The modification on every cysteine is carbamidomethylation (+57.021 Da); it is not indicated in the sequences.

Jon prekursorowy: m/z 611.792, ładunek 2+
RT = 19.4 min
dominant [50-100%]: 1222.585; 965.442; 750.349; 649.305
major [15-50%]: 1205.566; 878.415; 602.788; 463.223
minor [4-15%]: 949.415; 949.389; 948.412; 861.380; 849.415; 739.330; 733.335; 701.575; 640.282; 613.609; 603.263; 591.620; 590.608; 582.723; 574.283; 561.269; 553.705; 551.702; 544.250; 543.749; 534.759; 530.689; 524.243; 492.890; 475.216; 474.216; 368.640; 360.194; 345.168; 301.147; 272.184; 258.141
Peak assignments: [(463.22, "y4"), (649.31, "y5 +W"), (750.35, "y6 +T"), (878.42, "y7 +Q"), (965.44, "y8 +S"), (561.27, "y10^2 +GV"), (258.14, "b3 +TGV"), (574.28, "b6 +SQT"), (733.34, "y6-NH3"), (861.38, "y7-NH3"), (948.41, "y8-NH3"), (474.22, "y8-H2O^2"), (524.24, "y9-NH3^2"), (602.79, "precursor-H2O^2"), (1222.59, "precursor")]
Best match: TGVSQTWSNSR
Reliability: 0.99
Mods: none; Calculated mass: 1221.5738 Da; Share of listed intensity explained: 68%; Taxon: Caulobacter vibrioides; Precursor neutral mass: 1221.569 Da; Stretches of unproven order: G2-V3, S8-R11

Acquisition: Organism(s): Caulobacter vibrioides NA1000. Sample conditions: strain: NA1000; medium: PYE. The digestion used trypsin. Instrument | timsTOF Pro.